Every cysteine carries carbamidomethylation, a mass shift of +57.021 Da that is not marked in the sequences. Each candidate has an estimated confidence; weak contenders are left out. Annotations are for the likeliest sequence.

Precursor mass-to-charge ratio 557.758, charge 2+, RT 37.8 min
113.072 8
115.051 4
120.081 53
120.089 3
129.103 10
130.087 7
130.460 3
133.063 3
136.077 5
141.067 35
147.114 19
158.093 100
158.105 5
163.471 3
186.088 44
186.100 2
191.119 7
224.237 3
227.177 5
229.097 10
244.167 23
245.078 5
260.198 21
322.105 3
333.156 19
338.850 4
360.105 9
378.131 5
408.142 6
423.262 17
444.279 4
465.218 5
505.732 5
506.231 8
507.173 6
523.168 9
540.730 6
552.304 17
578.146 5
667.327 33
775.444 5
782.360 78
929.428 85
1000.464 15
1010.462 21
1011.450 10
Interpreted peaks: 147.11 = y1; 260.20 = y2; 423.26 = y3; 552.30 = y4; 667.33 = y5; 782.36 = y6; 929.43 = y7; 465.22 = y7^2; 1000.46 = y8; 186.09 = b2; 333.16 = b3; 129.10 = y1-H2O; 130.09 = y1-NH3; 158.09 = a2; 245.08 = internal-DE; 360.11 = internal-DDE; 378.13 = internal-FDD; 408.14 = internal-DEY; 507.17 = internal-FDDE; 523.17 = internal-DDEY; 120.08 = Imm-F; 136.08 = Imm-Y
Peptide call: NAFDDEYLK, probability 99%
PTMs: none
Molecular formula: C50H71N11O18
From protein: Ecto-ADP-ribosyltransferase 3 (ART3, Q13508)
Organism: Homo sapiens
Measured neutral mass: 1113.501 Da

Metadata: In terms of species, the sample is from Homo sapiens. Precursor fragmentation: HCD.